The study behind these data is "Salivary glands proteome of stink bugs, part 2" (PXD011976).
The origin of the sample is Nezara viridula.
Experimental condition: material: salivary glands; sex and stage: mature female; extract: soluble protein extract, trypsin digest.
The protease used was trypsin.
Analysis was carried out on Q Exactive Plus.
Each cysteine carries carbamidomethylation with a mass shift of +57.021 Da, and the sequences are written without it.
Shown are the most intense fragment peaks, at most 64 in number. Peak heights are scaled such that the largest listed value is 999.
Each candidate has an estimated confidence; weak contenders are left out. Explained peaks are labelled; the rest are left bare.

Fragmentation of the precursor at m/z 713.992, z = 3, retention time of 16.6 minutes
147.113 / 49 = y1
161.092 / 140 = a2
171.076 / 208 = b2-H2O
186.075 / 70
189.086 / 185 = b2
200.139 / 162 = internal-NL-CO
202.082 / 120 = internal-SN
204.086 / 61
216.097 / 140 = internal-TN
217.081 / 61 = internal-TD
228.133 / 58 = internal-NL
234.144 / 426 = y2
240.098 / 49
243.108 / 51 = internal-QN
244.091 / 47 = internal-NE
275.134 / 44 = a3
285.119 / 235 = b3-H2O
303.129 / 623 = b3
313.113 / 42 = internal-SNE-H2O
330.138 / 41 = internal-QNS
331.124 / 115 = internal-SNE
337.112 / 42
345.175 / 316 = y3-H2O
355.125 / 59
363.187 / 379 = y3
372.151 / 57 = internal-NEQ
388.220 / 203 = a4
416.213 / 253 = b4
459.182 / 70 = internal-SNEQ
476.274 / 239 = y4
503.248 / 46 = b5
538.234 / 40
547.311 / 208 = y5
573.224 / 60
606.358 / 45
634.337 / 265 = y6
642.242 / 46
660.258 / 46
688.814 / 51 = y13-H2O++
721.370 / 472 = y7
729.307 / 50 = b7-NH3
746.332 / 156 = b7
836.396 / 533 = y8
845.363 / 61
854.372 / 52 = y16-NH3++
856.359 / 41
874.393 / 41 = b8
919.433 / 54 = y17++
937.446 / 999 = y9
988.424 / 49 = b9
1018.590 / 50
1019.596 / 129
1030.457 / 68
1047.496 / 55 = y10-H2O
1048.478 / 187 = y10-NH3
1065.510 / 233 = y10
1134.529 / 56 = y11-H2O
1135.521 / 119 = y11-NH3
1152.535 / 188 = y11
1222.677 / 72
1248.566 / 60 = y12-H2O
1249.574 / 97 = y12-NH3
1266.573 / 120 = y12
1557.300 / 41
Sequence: STNLSNEQNSQTDSSAIESK (almost certain, 99%)
PTMs: none
Formula: C83H138N26O40
Intensity explained: 90%
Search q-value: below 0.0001
Source protein: Prolyl-tRNA synthetase (NEZAVI_LOCUS3256, A0A9P0H018)
Order not fixed by the main ion series: S1-T2, N6-E7